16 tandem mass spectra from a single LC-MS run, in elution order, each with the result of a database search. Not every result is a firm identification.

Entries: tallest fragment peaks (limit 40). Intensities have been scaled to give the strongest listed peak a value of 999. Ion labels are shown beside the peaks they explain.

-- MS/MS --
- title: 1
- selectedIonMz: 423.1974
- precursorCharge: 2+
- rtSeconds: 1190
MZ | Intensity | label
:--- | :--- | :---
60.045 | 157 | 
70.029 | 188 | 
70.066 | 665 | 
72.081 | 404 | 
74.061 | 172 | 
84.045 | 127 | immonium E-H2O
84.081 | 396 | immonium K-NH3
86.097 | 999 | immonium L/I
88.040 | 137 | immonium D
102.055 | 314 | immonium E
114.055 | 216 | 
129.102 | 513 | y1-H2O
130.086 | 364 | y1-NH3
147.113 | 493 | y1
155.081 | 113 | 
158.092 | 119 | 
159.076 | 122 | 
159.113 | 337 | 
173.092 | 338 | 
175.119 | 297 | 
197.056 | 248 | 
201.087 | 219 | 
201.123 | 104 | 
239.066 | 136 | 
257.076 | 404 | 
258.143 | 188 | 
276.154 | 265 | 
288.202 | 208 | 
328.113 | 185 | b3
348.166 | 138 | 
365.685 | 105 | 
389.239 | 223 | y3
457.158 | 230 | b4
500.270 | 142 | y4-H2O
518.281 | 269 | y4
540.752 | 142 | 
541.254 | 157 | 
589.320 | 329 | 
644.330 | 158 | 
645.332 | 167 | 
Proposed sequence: [+26.0157]-EGDEEIK
Confidence: 75%
Not ruled out: [+26.0157]-EGDEIEK [15%]

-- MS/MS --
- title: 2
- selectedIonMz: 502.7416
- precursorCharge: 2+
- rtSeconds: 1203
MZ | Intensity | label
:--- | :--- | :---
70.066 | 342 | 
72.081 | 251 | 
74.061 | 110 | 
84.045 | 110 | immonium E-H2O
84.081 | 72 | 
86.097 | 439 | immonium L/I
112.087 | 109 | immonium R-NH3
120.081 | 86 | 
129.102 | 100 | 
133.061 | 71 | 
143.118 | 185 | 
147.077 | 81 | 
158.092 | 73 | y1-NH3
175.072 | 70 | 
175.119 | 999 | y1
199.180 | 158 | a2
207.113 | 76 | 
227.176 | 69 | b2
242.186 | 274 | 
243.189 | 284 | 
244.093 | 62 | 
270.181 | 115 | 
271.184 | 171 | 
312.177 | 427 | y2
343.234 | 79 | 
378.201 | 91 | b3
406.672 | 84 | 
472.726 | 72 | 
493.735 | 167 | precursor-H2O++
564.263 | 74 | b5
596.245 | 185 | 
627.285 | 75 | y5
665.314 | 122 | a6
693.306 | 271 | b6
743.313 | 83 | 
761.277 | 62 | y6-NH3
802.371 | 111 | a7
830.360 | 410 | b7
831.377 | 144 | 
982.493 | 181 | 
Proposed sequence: LLEGEEHR and a sodium ion in place of a proton (+21.982 Da), position not fixed by the fragments
Confidence: 90%

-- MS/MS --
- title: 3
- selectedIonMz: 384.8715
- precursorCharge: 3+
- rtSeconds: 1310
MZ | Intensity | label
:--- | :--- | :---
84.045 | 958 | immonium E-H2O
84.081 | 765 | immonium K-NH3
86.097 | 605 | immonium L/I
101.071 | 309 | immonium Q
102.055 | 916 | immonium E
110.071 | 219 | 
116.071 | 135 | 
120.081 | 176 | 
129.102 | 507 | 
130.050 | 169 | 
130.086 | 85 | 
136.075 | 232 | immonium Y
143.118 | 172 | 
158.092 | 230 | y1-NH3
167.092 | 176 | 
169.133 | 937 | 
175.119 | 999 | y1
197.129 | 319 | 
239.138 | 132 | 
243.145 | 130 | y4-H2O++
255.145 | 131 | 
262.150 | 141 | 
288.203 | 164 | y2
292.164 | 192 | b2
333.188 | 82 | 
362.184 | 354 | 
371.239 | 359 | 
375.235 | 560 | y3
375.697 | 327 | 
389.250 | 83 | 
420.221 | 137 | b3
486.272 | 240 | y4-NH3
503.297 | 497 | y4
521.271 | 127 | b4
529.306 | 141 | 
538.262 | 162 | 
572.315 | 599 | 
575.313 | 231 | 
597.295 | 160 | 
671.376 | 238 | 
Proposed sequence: KYQTEQSLR
Confidence: 99%
Modified residues: none
Bonds covered: 7 of 8
Residues the ladder does not order: K1-Y2

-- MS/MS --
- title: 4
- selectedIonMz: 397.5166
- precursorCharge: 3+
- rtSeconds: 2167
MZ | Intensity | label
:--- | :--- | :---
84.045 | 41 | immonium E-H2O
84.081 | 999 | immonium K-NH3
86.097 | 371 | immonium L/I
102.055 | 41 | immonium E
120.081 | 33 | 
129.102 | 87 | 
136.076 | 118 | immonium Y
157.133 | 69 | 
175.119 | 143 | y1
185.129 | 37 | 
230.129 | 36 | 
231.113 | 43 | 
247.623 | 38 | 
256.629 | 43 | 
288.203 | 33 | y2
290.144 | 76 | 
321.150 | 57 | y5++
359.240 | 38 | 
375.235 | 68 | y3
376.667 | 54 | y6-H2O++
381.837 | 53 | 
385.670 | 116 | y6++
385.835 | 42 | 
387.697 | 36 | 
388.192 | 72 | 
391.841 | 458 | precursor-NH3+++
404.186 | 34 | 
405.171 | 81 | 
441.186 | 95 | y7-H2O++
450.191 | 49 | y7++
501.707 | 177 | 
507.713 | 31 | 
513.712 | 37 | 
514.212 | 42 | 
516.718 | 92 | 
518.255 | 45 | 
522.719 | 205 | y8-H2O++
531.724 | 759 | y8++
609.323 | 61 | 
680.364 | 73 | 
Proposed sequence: KYEEEVSLR plus a calcium ion in place of two protons (+37.947 Da), site not determined
Confidence: 90%

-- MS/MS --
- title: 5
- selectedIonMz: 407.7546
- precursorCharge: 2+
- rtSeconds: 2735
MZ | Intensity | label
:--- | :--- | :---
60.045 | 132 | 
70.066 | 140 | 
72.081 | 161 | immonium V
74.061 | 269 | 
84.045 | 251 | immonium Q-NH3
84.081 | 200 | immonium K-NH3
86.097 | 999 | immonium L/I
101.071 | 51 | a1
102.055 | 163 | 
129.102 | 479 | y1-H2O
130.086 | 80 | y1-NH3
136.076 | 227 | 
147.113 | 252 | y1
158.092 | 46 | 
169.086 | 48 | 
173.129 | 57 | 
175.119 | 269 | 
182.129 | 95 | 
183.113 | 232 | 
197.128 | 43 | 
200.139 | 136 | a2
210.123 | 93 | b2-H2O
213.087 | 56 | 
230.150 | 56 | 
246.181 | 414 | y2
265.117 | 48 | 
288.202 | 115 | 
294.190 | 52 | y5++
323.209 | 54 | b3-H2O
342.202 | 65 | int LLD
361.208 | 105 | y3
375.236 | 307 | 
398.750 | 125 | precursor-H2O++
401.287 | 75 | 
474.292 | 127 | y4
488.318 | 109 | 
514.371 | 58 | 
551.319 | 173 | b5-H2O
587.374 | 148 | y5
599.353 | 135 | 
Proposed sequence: QVLLDVK
Confidence: 99%
Modified residues: none
Bonds covered: 5 of 6
Residues the ladder does not order: Q1-V2

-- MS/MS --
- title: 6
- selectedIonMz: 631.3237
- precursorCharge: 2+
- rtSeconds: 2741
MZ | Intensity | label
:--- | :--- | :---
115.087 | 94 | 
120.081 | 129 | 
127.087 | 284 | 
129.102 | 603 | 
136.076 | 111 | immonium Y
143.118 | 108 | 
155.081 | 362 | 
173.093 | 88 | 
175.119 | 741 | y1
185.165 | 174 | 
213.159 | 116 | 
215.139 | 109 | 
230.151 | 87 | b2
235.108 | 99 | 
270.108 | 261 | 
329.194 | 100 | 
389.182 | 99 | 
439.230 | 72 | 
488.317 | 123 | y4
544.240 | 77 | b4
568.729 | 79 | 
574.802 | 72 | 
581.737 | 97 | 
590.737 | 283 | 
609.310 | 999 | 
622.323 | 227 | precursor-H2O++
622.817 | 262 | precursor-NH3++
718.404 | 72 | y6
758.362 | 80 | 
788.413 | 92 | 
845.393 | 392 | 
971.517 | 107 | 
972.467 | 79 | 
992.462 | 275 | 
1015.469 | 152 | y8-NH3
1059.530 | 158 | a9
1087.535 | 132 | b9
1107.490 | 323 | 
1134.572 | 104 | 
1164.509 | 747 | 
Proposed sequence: TKYETELSLR + a sodium ion in place of a proton (+21.982 Da) (site open)
Confidence: 40%

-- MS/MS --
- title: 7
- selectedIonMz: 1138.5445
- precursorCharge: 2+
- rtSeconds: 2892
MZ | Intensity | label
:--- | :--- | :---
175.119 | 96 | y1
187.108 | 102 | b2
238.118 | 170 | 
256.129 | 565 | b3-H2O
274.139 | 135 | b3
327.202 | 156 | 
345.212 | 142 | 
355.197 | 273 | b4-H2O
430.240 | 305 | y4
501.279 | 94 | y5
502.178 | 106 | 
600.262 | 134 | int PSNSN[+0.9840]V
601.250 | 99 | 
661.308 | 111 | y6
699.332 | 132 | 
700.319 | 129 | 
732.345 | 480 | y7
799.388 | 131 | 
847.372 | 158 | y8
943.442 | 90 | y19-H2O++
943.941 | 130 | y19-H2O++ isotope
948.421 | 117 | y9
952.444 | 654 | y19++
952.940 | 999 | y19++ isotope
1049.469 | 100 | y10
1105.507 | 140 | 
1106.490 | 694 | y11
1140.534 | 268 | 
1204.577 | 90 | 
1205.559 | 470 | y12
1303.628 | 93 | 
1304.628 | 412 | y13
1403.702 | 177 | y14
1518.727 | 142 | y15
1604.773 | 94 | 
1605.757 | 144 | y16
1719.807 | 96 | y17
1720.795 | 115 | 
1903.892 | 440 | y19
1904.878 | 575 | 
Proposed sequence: VSSVPSNSN[+0.9840]VVVGTTN[+0.9840]AC[+57.0215]APSAR
Confidence: 98%
Modified residues: deamidation on N9, deamidation on N16 and carbamidomethylation on C18
Bonds covered: 18 of 22
Residues the ladder does not order: V1-S2, P5-S6, P20-A22

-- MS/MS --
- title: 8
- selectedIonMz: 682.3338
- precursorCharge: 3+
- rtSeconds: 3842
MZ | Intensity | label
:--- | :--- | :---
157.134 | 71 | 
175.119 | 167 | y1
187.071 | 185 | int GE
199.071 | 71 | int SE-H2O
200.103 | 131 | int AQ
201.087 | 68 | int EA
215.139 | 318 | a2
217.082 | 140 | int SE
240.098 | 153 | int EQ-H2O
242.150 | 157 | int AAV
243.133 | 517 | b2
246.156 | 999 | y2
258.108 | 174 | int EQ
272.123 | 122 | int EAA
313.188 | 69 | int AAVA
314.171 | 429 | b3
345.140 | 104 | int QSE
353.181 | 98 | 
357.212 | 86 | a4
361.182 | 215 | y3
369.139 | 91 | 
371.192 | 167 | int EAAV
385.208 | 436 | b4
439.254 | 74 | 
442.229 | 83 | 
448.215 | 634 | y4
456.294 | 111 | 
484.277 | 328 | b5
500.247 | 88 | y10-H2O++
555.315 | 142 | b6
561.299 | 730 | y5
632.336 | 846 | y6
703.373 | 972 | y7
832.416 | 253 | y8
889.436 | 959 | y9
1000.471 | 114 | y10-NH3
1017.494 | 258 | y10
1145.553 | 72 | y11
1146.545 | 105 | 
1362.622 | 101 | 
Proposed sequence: LEAAVAQSEQQGEAALSDAR at M+1
Confidence: 55%
Not ruled out: LEAAVAQSEQ[+0.9840]QGEAALSDAR [20%]; LEAAVAQ[+0.9840]SEQQGEAALSDAR [15%]

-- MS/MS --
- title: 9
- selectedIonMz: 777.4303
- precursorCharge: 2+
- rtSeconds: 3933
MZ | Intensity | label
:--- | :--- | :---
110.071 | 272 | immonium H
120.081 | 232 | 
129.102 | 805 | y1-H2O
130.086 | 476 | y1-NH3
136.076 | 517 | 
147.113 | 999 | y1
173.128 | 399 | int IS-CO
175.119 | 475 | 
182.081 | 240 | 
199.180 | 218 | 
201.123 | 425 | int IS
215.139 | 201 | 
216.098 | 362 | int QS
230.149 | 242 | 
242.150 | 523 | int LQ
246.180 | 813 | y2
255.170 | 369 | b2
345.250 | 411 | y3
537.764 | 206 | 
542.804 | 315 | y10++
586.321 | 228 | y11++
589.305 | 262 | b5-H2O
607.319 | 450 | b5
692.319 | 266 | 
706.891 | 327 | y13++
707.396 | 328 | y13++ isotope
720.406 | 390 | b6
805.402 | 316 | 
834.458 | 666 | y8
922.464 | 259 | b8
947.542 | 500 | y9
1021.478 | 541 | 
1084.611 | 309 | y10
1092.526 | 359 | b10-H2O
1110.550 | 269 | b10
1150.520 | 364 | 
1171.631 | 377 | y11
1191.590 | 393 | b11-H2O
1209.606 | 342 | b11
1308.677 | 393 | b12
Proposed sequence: [+27.9949]-ILQSHISDTSVVVK
Confidence: 85%
Modified residues: formylation on the N-terminus
Bonds covered: 11 of 13
Residues the ladder does not order: S7-D8, T9-S10

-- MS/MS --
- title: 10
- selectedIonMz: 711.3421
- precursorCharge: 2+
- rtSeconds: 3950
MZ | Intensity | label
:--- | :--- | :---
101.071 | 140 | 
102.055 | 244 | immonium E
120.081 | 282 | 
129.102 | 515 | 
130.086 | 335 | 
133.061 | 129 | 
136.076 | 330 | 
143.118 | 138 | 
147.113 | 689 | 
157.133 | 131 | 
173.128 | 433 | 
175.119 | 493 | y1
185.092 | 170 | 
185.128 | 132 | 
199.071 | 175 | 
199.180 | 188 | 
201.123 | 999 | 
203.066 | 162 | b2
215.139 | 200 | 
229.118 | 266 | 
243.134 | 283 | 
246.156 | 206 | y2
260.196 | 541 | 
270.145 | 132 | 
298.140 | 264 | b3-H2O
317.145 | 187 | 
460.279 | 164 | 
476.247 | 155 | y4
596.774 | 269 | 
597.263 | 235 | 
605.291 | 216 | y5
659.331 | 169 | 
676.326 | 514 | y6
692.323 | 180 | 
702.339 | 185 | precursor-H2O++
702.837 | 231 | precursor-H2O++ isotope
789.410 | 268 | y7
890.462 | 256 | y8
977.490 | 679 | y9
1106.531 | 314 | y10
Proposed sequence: N[+0.9840]SLESTLAETEAR
Confidence: 98%
Modified residues: deamidation on N1
Bonds covered: 10 of 12
Residues the ladder does not order: N1-S2, T10-E11

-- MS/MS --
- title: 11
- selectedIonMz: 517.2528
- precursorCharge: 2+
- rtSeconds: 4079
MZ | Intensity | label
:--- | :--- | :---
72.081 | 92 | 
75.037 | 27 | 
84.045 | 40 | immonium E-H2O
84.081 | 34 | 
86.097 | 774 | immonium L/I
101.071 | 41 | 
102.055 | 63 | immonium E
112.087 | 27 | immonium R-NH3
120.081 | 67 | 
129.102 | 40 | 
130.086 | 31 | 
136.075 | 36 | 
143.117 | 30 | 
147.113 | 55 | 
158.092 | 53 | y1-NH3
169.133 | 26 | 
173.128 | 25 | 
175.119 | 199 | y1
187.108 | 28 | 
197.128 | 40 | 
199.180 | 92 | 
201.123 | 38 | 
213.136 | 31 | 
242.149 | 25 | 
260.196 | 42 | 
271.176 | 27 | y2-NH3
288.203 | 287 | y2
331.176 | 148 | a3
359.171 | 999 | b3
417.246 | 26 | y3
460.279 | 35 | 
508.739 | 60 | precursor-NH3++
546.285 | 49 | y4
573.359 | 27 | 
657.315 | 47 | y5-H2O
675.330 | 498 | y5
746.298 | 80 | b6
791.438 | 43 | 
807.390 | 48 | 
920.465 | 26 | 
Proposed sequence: NLMQ[+0.9840]Q[+0.9840]ELR
Confidence: 95%
Modified residues: deamidation on Q4 and deamidation on Q5
Bonds covered: 5 of 7
Residues the ladder does not order: N1-M3

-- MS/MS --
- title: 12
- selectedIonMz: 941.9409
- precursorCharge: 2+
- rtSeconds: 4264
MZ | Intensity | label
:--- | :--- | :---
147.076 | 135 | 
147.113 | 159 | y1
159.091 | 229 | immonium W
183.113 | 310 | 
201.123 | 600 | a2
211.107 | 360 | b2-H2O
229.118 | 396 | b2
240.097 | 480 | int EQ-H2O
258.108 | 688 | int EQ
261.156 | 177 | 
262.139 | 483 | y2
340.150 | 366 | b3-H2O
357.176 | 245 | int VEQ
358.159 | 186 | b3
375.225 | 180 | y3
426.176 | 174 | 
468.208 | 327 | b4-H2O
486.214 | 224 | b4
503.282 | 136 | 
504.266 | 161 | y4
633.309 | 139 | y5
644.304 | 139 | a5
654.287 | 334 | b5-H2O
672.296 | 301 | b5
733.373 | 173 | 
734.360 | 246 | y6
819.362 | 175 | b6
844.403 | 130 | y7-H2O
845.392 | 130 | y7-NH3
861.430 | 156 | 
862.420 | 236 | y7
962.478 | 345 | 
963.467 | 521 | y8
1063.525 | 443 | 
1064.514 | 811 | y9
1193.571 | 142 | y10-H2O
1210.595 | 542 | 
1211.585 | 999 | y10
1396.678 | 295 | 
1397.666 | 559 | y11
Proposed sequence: EVEQWFTTQTEELN[+0.9840]K
Confidence: 99%
Modified residues: deamidation on N14
Bonds covered: 13 of 14
Residues the ladder does not order: E1-V2

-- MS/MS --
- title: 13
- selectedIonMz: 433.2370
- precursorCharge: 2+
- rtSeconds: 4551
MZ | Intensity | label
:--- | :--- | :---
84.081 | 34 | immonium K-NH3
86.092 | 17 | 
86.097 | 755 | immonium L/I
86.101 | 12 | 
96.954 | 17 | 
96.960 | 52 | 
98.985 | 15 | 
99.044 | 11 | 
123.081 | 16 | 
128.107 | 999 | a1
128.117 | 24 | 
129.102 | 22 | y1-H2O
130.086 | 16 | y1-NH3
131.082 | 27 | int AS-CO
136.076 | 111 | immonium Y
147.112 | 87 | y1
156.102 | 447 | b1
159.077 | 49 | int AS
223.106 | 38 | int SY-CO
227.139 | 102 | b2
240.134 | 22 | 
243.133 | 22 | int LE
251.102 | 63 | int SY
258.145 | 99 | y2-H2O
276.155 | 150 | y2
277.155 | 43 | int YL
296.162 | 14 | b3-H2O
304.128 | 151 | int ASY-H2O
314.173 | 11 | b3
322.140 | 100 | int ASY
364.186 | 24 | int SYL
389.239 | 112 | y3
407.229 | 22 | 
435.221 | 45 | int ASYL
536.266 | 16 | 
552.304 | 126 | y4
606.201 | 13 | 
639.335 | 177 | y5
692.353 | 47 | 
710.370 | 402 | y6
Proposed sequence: [+42.0106]-LASYLEK
Confidence: 90%
Modified residues: acetylation on the N-terminus
Bonds covered: 6 of 6
Residues the ladder does not order: none

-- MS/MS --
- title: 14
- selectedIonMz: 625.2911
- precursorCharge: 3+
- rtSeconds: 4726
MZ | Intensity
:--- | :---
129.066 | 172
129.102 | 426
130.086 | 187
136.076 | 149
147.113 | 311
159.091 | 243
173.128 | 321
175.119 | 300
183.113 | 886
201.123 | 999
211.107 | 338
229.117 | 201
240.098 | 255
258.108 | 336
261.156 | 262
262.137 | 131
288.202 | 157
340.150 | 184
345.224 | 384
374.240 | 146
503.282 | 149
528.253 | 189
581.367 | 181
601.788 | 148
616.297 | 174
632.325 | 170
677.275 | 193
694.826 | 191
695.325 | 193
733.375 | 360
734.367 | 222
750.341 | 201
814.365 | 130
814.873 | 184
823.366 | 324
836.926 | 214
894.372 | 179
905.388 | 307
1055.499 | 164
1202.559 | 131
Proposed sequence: unidentified

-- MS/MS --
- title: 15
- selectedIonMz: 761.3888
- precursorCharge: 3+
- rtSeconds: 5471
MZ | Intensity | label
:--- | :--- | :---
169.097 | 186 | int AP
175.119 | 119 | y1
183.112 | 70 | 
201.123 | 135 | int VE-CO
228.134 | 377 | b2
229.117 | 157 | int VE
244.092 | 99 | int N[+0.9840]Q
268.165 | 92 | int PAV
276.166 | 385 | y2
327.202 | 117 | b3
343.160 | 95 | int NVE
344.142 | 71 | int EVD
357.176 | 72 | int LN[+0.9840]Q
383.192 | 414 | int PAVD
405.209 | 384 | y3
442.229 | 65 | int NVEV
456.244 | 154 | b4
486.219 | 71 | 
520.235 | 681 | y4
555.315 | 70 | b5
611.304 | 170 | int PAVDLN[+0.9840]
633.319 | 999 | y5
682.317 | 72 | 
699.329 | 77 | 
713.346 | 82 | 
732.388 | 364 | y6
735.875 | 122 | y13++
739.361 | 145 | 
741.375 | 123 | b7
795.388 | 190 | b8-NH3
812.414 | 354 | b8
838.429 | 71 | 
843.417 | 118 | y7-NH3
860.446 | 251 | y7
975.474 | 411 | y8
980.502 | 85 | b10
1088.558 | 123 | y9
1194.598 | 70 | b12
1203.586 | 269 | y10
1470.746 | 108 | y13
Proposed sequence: LNVEVDAAPAVDLN[+0.9840]QVLN[+0.9840]ETR
Confidence: 99%
Modified residues: deamidation on N14 and deamidation on N18
Bonds covered: 17 of 20
Residues the ladder does not order: L1-N2, D6-A7, P9-A10

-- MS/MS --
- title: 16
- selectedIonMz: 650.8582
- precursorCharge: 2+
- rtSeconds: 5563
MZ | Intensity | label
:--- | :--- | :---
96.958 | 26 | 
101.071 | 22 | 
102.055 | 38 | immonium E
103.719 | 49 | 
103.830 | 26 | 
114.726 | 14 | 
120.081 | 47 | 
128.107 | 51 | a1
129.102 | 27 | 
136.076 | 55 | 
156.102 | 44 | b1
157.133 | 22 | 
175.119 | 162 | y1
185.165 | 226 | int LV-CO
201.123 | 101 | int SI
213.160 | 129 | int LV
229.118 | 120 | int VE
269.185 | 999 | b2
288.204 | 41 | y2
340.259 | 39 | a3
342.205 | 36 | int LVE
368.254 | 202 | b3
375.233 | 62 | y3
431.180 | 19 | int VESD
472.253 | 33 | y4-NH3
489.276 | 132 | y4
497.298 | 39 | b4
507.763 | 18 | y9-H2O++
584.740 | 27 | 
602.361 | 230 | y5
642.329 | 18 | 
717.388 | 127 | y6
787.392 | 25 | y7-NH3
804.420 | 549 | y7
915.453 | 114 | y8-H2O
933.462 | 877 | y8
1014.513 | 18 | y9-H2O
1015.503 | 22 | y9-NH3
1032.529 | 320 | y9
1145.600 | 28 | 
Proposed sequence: [+42.0106]-LLVESDINSIR
Confidence: 85%
Modified residues: acetylation on the N-terminus
Bonds covered: 10 of 10
Residues the ladder does not order: none

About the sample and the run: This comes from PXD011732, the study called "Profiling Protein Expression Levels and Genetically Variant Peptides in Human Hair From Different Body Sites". In terms of species, the sample is from Homo sapiens. Protease used: trypsin. The instrument in this experiment was Q Exactive; ions were fragmented by HCD.